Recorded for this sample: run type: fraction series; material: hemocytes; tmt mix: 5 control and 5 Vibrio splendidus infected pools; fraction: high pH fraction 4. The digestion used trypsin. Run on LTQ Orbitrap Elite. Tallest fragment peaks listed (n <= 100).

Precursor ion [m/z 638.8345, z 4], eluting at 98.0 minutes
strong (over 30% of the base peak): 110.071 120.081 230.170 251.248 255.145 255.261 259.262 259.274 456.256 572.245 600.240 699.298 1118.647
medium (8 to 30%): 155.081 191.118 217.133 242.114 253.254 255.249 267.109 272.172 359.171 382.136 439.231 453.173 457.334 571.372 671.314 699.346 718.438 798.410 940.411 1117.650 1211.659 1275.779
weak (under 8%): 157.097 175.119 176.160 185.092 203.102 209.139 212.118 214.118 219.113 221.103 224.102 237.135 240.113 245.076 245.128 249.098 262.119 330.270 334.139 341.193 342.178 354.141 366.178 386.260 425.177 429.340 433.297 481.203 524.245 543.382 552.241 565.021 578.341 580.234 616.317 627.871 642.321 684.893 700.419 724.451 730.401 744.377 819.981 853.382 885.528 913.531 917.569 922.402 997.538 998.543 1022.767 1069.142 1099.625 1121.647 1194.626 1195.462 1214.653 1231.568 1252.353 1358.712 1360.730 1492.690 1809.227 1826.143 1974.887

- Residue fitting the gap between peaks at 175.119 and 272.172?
  Observed 97.053, residue mass 97.053, matched to proline (P).

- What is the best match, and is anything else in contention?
  FADEHVPGSPFNVK(tmt)VGGEPSPR
Certainty: firm
Could also be: none

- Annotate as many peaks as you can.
  120.081 (immonium F) | 230.170 (intact tag) | 456.256 (y4) | 600.240 (b5) | 572.245 (a5) | 110.071 (immonium H) | 255.145 (y2-NH3) | 798.410 (y8) | 382.136 (int(DEH)) | 359.171 (int(PFN)) | 191.118 (a2) | 699.346 (y7) | 453.173 (int(ADEH)) | 272.172 (y2) | 571.372 (int(NVK(tmt))) | 940.411 (b9) | 439.231 (y4-NH3) | 242.114 (int(PGS)) | 922.402 (b9-H2O) | 642.321 (y6) | 219.113 (b2) | 175.119 (y1) | 481.203 (int(DEHV)) | 334.139 (b3) | 366.178 (int(EHV)) | 214.118 (int(VGG)) | 341.193 (y3-H2O) | 684.893 (y11 2+) | 224.102 (int(PGS-H2O)) | 853.382 (b8) | 578.341 (y9 2+) | 627.871 (y10 2+) | 342.178 (y3-NH3)